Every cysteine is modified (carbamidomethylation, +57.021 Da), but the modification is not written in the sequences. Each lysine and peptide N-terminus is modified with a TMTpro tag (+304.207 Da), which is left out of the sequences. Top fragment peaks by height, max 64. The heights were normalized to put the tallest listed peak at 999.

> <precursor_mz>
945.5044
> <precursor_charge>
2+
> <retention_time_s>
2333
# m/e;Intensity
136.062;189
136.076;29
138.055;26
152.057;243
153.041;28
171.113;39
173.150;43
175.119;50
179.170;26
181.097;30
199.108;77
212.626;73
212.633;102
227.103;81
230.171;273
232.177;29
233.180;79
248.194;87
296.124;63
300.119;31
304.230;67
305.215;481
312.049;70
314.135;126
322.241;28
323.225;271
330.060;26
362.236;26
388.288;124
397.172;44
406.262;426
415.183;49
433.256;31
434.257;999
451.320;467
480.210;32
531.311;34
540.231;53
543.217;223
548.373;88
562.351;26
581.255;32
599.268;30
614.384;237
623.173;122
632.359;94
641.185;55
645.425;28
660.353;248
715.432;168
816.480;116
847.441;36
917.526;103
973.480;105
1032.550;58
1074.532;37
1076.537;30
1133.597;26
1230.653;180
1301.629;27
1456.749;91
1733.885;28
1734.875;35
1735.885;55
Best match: EPEPTDTTTYK
Assignment confidence: confident, 99%
Not ruled out: none
Modified residues: only the fixed ones
Matched intensity: 61%
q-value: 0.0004
Taxon: Mus musculus
Precursor neutral mass: 1888.994 Da
Order not shown by the fragments: none
Explained peaks:
136.076 → immonium Y
171.113 → int. PT-CO
181.097 → int. PT-H2O
199.108 → int. PT
227.103 → int. PE
296.124 → int. PTD-H2O
305.215 → intact tag
314.135 → int. PTD
406.262 → a1+
415.183 → int. PTDT
434.257 → b1+
451.320 → y1+
531.311 → b2+
540.231 → int. PEPTD
614.384 → y2+
632.359 → a3+
660.353 → b3+
715.432 → y3+
816.480 → y4+
917.526 → y5+
973.480 → b6+
1032.550 → y6+
1074.532 → b7+
1133.597 → y7+
1230.653 → y8+
1456.749 → y10+

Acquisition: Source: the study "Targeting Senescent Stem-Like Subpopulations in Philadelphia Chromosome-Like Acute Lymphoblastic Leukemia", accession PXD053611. In terms of species, the sample is from Mus musculus. The study looks for mechanisms of therapeutic escape in CRLF2-rearranged Ph-like acute lymphoblastic leukemia patient-derived xenografts treated in vivo with the JAK inhibitor ruxolitinib. Leukemia cells harvested at five treatment timepoints from two xenograft models were combined in one TMT16 phosphoproteomics pool. The pool was fractionated, and each run is one fraction. Conditions of this sample: run type: fraction series; material: leukemia cells from xenograft; health: CRLF2-rearranged Ph-like B-cell acute lymphoblastic leukemia; treatment: ruxolitinib in vivo; extract: TiO2 phosphopeptide enrichment; mixed channels: ruxolitinib 0, 3, 7, 28, 56 days in two xenograft models; fraction: 11. Enzymatic digestion was performed using trypsin. Tandem mass spectra were obtained on Q Exactive HF by means of HCD fragmentation.